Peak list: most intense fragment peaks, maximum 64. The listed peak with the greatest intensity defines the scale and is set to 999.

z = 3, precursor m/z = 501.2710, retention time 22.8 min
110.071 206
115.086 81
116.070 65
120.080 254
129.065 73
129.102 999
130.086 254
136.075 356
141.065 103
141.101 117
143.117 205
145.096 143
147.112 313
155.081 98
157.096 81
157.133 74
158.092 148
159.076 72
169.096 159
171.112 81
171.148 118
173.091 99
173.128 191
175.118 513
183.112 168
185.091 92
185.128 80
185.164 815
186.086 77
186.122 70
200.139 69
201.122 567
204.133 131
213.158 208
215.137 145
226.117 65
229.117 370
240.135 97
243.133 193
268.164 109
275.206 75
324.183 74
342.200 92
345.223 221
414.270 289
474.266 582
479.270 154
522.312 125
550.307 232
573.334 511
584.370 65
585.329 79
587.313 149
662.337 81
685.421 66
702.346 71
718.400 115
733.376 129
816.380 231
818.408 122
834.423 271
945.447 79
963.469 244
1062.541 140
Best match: TKGEAGTGNIVEAVR
How sure: probable, 90%
Runners-up: -
Molecular formula: C62H108N20O23; Matched intensity: 18%; Bond coverage: 5 of 14; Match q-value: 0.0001; Protein match: pyridoxal 5'-phosphate synthase (glutamine hydrolyzing) (PTTT1_LOCUS23187, A0A8J9S9A2); Protein positions: 126-140; Taxon: Phaeodactylum tricornutum; Precursor neutral mass: 1500.791 Da; Residues whose order the peaks leave open: T1-N9, A13-V14
Peak annotations: y1-NH3 = 158.092, y1 = 175.118, y3 = 345.223, y4 = 474.266, y5 = 573.334, b9 = 816.380

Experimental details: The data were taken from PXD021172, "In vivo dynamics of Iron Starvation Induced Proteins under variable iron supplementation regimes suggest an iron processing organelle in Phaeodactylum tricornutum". Sample from Phaeodactylum tricornutum. Sample details: material: cells. The protease used was trypsin. MS used: Q Exactive Plus.